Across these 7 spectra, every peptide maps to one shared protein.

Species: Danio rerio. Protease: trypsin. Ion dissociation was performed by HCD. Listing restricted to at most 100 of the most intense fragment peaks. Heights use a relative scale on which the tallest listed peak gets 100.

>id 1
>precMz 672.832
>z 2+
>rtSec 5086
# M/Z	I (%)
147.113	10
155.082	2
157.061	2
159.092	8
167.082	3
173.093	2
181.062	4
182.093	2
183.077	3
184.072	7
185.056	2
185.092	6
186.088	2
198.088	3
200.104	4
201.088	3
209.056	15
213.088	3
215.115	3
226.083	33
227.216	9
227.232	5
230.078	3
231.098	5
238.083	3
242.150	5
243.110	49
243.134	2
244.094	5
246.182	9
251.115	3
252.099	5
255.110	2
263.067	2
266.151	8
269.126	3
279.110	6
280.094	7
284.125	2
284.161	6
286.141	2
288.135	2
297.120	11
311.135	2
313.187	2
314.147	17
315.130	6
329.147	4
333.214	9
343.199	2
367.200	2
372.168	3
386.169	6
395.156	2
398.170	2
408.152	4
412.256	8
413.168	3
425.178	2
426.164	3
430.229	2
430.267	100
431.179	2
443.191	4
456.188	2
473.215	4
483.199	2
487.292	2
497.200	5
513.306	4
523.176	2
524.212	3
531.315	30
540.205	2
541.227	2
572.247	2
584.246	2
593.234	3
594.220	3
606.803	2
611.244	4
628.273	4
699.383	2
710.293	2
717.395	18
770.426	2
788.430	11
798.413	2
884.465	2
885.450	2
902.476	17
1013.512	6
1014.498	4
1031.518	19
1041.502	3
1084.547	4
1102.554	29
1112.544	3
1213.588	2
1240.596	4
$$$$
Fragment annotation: [(147.11, "y1"), (246.18, "y2"), (333.21, "y3"), (430.27, "y4"), (531.32, "y5"), (717.40, "y6"), (788.43, "y7"), (902.48, "y8"), (1031.52, "y9"), (1102.55, "y10"), (243.11, "b2"), (314.15, "b3"), (443.19, "b4"), (628.27, "b6"), (412.26, "y4-H2O"), (513.31, "y5-H2O"), (699.38, "y6-H2O"), (770.43, "y7-H2O"), (884.47, "y8-H2O"), (885.45, "y8-NH3"), (1013.51, "y9-H2O"), (1014.50, "y9-NH3"), (1084.55, "y10-H2O"), (1213.59, "y11-NH3"), (606.80, "y11-H2O++"), (226.08, "b2-NH3"), (297.12, "b3-NH3"), (425.18, "b4-H2O"), (426.16, "b4-NH3"), (540.21, "b5-NH3"), (611.24, "b6-NH3"), (215.12, "a2"), (167.08, "internal-PS-H2O"), (173.09, "internal-AE-CO"), (183.08, "internal-AE-H2O"), (185.09, "internal-PS"), (186.09, "internal-NA"), (200.10, "internal-QA"), (201.09, "internal-AE"), (244.09, "internal-EN"), (266.15, "internal-PSV-H2O"), (284.16, "internal-PSV"), (286.14, "internal-TPS"), (288.14, "internal-WT"), (311.14, "internal-QAE-H2O"), (315.13, "internal-AEN"), (329.15, "internal-QAE"), (372.17, "internal-NAW"), (386.17, "internal-AENA"), (473.22, "internal-NAWT"), (159.09, "imm(W)")]
Match: NQAENAWTPSVK
Conf.: 99%

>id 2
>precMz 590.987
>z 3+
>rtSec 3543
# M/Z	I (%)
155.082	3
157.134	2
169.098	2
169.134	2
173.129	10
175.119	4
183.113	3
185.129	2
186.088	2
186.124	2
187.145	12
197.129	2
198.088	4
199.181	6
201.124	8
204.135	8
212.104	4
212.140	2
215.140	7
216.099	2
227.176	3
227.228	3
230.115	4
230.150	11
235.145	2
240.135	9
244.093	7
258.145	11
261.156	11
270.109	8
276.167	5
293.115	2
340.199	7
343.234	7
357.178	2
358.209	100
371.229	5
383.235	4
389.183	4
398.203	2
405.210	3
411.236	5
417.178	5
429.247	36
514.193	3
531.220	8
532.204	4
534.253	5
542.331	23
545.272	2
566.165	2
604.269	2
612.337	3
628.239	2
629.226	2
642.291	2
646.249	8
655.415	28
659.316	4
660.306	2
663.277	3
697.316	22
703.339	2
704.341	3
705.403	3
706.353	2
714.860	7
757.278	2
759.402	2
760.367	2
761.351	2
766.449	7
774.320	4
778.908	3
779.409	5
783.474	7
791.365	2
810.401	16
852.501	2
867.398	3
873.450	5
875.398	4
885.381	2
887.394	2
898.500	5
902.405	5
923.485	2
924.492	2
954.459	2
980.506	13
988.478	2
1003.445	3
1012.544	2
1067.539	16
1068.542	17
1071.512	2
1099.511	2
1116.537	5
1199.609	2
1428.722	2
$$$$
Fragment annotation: [(204.14, "y2"), (261.16, "y3"), (358.21, "y4"), (429.25, "y5"), (542.33, "y6"), (655.42, "y7"), (783.47, "y8"), (898.50, "y9"), (1012.54, "y10"), (1428.72, "y14"), (714.86, "y14++"), (778.91, "y15++"), (215.14, "b2"), (343.23, "b3"), (612.34, "b6"), (759.40, "b7"), (873.45, "b8"), (988.48, "b9"), (1116.54, "b10"), (186.12, "y2-H2O"), (340.20, "y4-H2O"), (766.45, "y8-NH3"), (706.35, "y14-NH3++"), (197.13, "b2-H2O"), (1099.51, "b10-NH3"), (187.15, "a2"), (155.08, "internal-PG"), (157.13, "internal-LA-CO"), (169.10, "internal-AP"), (185.13, "internal-LA"), (199.18, "internal-LL-CO"), (212.10, "internal-PGG"), (212.14, "internal-TK-H2O"), (216.10, "internal-N(+0.98)Q-CO"), (227.18, "internal-LL"), (230.15, "internal-TK"), (244.09, "internal-N(+0.98)Q"), (270.11, "internal-PGD"), (357.18, "internal-N(+0.98)QL"), (398.20, "internal-KPGD"), (417.18, "internal-PGDF"), (531.22, "internal-PGDFN"), (646.25, "internal-PGDFNN(+0.98)"), (779.41, "y15++ 13C")]
Match: ITKPGDFNN(+0.98)QLLAPGGK
Conf.: 98%

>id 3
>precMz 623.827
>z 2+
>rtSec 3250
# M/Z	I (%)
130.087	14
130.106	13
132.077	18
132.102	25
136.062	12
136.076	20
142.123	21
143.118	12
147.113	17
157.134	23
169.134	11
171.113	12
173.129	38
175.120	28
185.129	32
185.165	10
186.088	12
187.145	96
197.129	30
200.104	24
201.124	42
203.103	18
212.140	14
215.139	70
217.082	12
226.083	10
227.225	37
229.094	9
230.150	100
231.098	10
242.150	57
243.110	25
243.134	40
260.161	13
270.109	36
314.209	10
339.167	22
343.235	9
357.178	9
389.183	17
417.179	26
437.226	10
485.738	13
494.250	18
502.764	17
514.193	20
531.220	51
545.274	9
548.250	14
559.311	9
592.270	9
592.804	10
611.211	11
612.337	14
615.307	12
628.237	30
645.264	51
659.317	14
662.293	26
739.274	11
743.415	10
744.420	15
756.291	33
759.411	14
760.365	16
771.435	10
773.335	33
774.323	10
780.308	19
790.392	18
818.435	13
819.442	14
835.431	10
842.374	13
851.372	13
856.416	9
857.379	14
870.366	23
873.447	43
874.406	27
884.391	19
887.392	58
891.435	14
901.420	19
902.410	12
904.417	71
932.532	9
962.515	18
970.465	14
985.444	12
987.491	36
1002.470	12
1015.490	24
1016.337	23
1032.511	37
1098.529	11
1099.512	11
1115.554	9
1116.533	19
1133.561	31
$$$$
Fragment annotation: [(132.10, "y1"), (260.16, "y2"), (904.42, "y8"), (1032.51, "y9"), (1133.56, "y10"), (215.14, "b2"), (343.24, "b3"), (612.34, "b6"), (759.41, "b7"), (873.45, "b8"), (437.23, "b8++"), (987.49, "b9"), (494.25, "b9++"), (1115.55, "b10"), (242.15, "y2-H2O"), (243.13, "y2-NH3"), (357.18, "y3-NH3"), (887.39, "y8-NH3"), (1015.49, "y9-NH3"), (1116.53, "y10-NH3"), (197.13, "b2-H2O"), (856.42, "b8-NH3"), (970.47, "b9-NH3"), (485.74, "b9-NH3++"), (1098.53, "b10-NH3"), (187.15, "a2"), (615.31, "prec-NH3++"), (270.11, "internal-PGD"), (417.18, "internal-PGDF"), (531.22, "internal-PGDFN"), (645.26, "internal-PGDFNN")]
Match: ITKPGDFNNQL
Conf.: 99%

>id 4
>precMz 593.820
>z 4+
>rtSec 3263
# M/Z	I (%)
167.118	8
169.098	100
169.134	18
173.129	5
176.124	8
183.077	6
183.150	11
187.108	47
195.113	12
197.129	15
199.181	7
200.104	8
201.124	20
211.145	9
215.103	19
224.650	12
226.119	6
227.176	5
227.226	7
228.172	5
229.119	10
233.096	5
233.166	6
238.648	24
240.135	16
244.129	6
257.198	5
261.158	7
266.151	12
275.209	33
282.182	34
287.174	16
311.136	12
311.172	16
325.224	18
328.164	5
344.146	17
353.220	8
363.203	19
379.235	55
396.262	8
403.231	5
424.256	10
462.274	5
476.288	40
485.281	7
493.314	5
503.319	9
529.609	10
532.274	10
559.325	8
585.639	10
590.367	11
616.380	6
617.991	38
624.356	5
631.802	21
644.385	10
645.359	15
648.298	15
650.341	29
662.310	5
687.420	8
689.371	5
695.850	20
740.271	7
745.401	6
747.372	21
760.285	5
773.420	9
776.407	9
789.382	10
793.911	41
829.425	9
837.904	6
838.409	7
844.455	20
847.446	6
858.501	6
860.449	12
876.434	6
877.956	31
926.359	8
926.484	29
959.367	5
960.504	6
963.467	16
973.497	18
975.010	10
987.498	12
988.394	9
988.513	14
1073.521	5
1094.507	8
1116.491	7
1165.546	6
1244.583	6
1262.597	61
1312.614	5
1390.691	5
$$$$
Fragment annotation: [(275.21, "y2"), (503.32, "y4"), (876.43, "y7"), (963.47, "y8"), (1094.51, "y9"), (1165.55, "y10"), (1262.60, "y11"), (631.80, "y11++"), (1390.69, "y12"), (695.85, "y12++"), (793.91, "y14++"), (529.61, "y14+++"), (829.43, "y15++"), (585.64, "y16+++"), (926.48, "y17++"), (617.99, "y17+++"), (975.01, "y18++"), (650.34, "y18+++"), (240.14, "b3"), (311.17, "b4"), (424.26, "b5"), (877.96, "b18++"), (257.20, "y2-H2O"), (187.11, "y3-NH3++"), (1244.58, "y11-H2O"), (396.26, "a5"), (266.15, "internal-PPA"), (282.18, "internal-PAL"), (325.22, "internal-PVK"), (344.15, "internal-DLD"), (353.22, "internal-APAL"), (363.20, "internal-PPPA"), (379.24, "internal-PALP"), (462.27, "internal-PPAPV"), (476.29, "internal-PALPP"), (493.31, "internal-PAPVK"), (559.33, "internal-PPPAPV"), (590.37, "internal-PPAPVK"), (624.36, "internal-PVKPAM")]
Match: AAPALPPPAPVKPAMSEEDLDKK
Conf.: 98%

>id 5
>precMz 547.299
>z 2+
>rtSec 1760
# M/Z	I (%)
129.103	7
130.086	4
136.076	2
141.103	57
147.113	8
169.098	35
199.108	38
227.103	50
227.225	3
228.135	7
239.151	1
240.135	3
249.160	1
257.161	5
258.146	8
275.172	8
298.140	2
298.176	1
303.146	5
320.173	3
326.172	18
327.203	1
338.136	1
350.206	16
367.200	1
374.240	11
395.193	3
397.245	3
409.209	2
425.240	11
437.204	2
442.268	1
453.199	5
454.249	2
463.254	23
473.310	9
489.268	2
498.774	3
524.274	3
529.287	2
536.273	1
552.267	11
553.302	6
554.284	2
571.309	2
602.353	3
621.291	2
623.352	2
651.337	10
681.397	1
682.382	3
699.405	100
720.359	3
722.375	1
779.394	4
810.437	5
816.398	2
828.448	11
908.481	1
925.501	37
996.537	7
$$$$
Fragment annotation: [(147.11, "y1"), (275.17, "y2"), (374.24, "y3"), (473.31, "y4"), (602.35, "y5"), (699.41, "y6"), (350.21, "y6++"), (828.45, "y7"), (925.50, "y8"), (463.25, "y8++"), (996.54, "y9"), (498.77, "y9++"), (169.10, "b2"), (395.19, "b4"), (621.29, "b6"), (720.36, "b7"), (129.10, "y1-H2O"), (130.09, "y1-NH3"), (257.16, "y2-H2O"), (258.15, "y2-NH3"), (681.40, "y6-H2O"), (682.38, "y6-NH3"), (810.44, "y7-H2O"), (908.48, "y8-NH3"), (454.25, "y8-H2O++"), (141.10, "a2"), (367.20, "a4"), (199.11, "internal-PE-CO"), (227.10, "internal-PE"), (228.14, "internal-VQ"), (298.14, "internal-APE"), (326.17, "internal-PEV"), (327.20, "internal-VVQ"), (425.24, "internal-PEVV"), (453.20, "internal-PEPE"), (552.27, "internal-PEPEV"), (553.30, "internal-PEVVQ"), (651.34, "internal-PEPEVV")]
Match: PAPEPEVVQK
Conf.: 99%

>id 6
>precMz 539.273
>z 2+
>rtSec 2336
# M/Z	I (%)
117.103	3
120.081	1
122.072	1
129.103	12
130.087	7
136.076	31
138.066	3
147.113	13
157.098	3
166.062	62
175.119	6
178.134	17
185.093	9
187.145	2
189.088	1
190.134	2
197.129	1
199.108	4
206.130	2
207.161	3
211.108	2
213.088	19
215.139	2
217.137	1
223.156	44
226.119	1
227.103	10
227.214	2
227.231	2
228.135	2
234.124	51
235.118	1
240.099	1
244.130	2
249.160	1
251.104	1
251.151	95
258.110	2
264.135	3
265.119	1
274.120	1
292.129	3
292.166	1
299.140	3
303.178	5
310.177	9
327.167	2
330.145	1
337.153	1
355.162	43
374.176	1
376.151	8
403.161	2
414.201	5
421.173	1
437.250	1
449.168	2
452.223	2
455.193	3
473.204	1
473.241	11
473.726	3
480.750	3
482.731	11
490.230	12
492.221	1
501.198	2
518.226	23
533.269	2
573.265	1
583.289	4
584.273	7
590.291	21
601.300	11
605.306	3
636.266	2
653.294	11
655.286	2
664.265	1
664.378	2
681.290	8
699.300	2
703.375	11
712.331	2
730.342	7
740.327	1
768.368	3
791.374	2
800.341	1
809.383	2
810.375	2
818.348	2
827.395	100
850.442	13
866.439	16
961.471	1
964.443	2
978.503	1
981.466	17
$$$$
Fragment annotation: [(147.11, "y1"), (310.18, "y2"), (473.24, "y3"), (601.30, "y4"), (730.34, "y5"), (827.40, "y6"), (414.20, "y6++"), (482.73, "y7++"), (251.15, "b2"), (605.31, "b5"), (768.37, "b6"), (129.10, "y1-H2O"), (130.09, "y1-NH3"), (292.17, "y2-H2O"), (583.29, "y4-H2O"), (584.27, "y4-NH3"), (712.33, "y5-H2O"), (809.38, "y6-H2O"), (810.38, "y6-NH3"), (473.73, "y7-H2O++"), (223.16, "a2"), (199.11, "internal-PE-CO"), (227.10, "internal-PE"), (235.12, "internal-HP"), (240.10, "internal-EQ-H2O"), (258.11, "internal-EQ"), (264.14, "internal-QY-CO"), (292.13, "internal-QY"), (337.15, "internal-PEQ-H2O"), (355.16, "internal-PEQ"), (403.16, "internal-EQY-H2O"), (421.17, "internal-EQY"), (455.19, "internal-QYY"), (492.22, "internal-HPEQ"), (518.23, "internal-PEQY"), (681.29, "internal-PEQYY"), (136.08, "imm(Y)")]
Match: LHPEQYYK
Conf.: 99%

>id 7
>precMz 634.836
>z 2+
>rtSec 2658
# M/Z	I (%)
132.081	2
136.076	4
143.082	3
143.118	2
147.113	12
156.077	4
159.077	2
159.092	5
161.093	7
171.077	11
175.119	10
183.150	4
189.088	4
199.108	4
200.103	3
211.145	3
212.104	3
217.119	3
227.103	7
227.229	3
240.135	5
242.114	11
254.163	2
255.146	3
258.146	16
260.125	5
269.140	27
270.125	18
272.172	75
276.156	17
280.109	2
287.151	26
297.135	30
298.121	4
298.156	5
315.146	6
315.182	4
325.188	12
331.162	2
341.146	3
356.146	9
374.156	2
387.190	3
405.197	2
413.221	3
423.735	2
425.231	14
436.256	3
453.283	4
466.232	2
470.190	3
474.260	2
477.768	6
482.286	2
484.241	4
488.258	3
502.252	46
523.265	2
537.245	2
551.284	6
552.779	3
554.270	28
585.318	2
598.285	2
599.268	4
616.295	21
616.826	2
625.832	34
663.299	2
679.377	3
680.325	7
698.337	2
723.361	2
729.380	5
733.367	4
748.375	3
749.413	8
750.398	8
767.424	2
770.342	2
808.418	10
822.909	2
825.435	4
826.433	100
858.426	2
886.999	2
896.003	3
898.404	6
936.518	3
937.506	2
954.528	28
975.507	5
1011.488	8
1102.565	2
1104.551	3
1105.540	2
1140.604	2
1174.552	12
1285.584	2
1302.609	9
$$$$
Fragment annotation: [(147.11, "y1"), (276.16, "y2"), (405.20, "y3"), (502.25, "y4"), (616.30, "y5"), (729.38, "y6"), (826.43, "y7"), (954.53, "y8"), (477.77, "y8++"), (1140.60, "y9"), (315.15, "b2"), (767.42, "b6"), (258.15, "y2-H2O"), (387.19, "y3-H2O"), (484.24, "y4-H2O"), (598.29, "y5-H2O"), (599.27, "y5-NH3"), (808.42, "y7-H2O"), (936.52, "y8-H2O"), (937.51, "y8-NH3"), (297.14, "b2-H2O"), (298.12, "b2-NH3"), (425.23, "b3-H2O"), (523.27, "b4-NH3"), (749.41, "b6-H2O"), (750.40, "b6-NH3"), (423.74, "b7-H2O++"), (975.51, "b8-H2O"), (488.26, "b8-H2O++"), (1104.55, "b9-H2O"), (1105.54, "b9-NH3"), (552.78, "b9-H2O++"), (287.15, "a2"), (625.83, "prec-H2O++"), (183.15, "internal-PI-CO"), (199.11, "internal-PE-CO"), (211.15, "internal-PI"), (212.10, "internal-NP"), (227.10, "internal-PE"), (315.18, "internal-WK"), (325.19, "internal-PIN"), (341.15, "internal-NPE"), (356.15, "internal-PEE"), (453.28, "internal-KPIN"), (470.19, "internal-NPEE"), (551.28, "internal-PINPE"), (680.33, "internal-PINPEE"), (159.09, "imm(W)")]
Match: QWKPINPEEK
Conf.: 99%

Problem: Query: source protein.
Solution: Eukaryotic translation initiation factor 4 gamma 1a isoform X1 (eif4g1a, A0A8M3B020).